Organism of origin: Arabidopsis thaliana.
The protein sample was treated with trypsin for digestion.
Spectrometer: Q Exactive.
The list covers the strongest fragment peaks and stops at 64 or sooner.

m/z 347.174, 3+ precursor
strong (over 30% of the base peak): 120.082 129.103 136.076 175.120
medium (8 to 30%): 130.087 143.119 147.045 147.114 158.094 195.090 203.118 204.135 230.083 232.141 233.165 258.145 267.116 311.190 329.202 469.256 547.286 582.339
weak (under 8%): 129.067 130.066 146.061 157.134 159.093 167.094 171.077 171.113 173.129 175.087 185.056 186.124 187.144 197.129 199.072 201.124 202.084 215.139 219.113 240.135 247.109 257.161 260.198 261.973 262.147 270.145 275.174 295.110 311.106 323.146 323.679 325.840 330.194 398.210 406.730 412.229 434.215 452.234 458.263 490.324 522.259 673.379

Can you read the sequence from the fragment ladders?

Converting the precursor at m/z 347.174 (3+) to neutral mass gives 1038.500 Da.

y series read C-terminus first; origin at water plus a proton (19.018):
y1 147.114: +128.096 = K
y2 275.174: +128.060 = Q
y3 412.229: +137.055 = H
y4 469.256: +57.027 = G
y5 582.339: +113.083 = L/I
Final y -> MH+: 457.17 = a gap of unknown composition

Combined: [457.17 Da]LGHQK. These steps give only the mass of each gap. Read L as L or I.

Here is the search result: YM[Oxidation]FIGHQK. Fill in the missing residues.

The gap of 457.17 is YM[Oxidation]F, calculated 457.167.
Calculated mass 1038.496 Da; observed 1038.500 Da.

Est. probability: 99%
Assignments: 147.114 y1 +K; 275.174 y2 +Q; 412.229 y3 +H; 469.256 y4 +G; 582.339 y5 +I; 311.106 b2 +YM[Oxidation]; 129.103 y1-H2O; 130.087 y1-NH3; 257.161 y2-H2O; 258.145 y2-NH3; 452.234 y4-NH3; 247.109 b2-CH4SO; 325.840 prec-CH4SO 3+; 143.119 internal-IG-CO; 167.094 internal-GH-CO; 171.113 internal-IG; 195.090 internal-GH; 323.146 internal-GHQ; 120.082 imm(F); 136.076 imm(Y)